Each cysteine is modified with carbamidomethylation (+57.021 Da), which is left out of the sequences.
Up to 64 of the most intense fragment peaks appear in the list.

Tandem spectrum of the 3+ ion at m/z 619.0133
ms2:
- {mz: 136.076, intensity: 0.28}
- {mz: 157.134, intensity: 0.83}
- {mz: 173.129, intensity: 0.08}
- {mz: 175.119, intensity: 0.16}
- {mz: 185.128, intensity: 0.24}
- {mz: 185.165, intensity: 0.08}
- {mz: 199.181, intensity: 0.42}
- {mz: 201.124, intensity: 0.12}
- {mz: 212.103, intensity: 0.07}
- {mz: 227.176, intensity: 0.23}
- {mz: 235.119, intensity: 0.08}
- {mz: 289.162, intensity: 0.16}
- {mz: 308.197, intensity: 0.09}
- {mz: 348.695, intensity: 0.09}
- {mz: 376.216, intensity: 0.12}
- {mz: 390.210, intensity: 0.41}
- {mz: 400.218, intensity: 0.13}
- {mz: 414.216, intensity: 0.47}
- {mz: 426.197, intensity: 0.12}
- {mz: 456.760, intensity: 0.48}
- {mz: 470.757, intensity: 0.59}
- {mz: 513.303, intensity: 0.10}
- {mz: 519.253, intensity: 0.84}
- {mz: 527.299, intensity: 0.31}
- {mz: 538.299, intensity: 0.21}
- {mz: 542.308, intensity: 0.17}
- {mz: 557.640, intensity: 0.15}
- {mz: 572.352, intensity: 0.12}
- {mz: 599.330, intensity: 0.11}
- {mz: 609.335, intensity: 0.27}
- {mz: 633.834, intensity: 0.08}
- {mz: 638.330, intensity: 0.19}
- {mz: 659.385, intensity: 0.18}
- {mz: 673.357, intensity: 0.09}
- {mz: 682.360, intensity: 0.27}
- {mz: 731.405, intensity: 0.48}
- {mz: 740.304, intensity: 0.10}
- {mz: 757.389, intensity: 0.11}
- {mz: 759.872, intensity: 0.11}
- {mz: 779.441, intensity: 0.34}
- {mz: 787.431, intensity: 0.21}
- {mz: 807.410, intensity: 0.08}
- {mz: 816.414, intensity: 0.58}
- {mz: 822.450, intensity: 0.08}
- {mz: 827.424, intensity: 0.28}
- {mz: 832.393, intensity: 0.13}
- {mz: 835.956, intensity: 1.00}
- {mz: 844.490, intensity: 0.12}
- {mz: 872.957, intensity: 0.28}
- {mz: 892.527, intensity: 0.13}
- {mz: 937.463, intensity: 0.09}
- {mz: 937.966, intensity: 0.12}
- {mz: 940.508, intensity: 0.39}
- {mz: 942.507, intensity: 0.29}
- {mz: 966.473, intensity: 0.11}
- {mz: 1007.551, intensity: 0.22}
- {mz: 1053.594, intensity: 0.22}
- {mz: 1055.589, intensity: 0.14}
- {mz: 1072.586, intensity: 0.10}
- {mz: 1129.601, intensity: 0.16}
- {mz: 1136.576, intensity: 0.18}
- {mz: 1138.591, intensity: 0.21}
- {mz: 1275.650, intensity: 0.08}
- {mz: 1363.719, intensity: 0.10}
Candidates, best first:
1) ALPPLPHGPMILVETGGR (prob. 99%)
Modifications: none
Chemical formula: C84H139N23O22S
Theoretical neutral mass: 1854.0186 Da
Error: -0.3 ppm
Matched intensity: 39%
Cleavages seen: 12 of 17
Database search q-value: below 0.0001
From protein: Ribonuclease E (cafA2, Q0K8K8)
Protein positions: 999-1016
Taxon: Cupriavidus necator
Precursor neutral mass: 1854.018 Da
Order not shown by the fragments: A1-L2, P4-L5, P9-M10, L12-V13
Assignments:
157.134	a2
175.119	y1
185.128	b2
289.162	y3
308.197	int(LPP)
390.210	y4
519.253	y5
542.308	int(PPLPH)
557.640	y16+++
599.330	int(PPLPHG)
633.834	y12++
673.357	y13-H2O++
682.360	y13++
731.405	y7
787.431	y15++
835.956	y16++
844.490	y8
1072.586	y10
1129.601	y11
1363.719	y13
Likely interfering peptide: ILLNEHMDIGLATVYR (3+, m/z 620.00): b2 227.176, y4 538.299, y5 609.335, y7 779.441, y8 892.527, b8 966.473, y9 1007.551, b10 1136.576, y10 1138.591, y11 1275.650

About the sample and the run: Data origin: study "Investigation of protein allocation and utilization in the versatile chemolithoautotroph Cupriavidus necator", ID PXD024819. The biological material was derived from Cupriavidus necator H16. Bead-beating lysis in urea/TEAB, DTT reduction, chloroacetamide alkylation, Lys-C and trypsin digestion, SPE cleanup; nanoLC C18 (50 cm) 90 min gradient on Q Exactive HF, data-dependent top-8 acquisition, label-free. Sample conditions: strain: H16 (DSM 428); genome: GCA_000009285.2; material: whole cells; setting: chemostat steady state; medium: minimal medium, ammonium limitation (fructose carbon source); dilution rate: 0.25 per hour. Proteins were proteolysed with trypsin. Fragmentation: HCD; instrument: Q Exactive HF.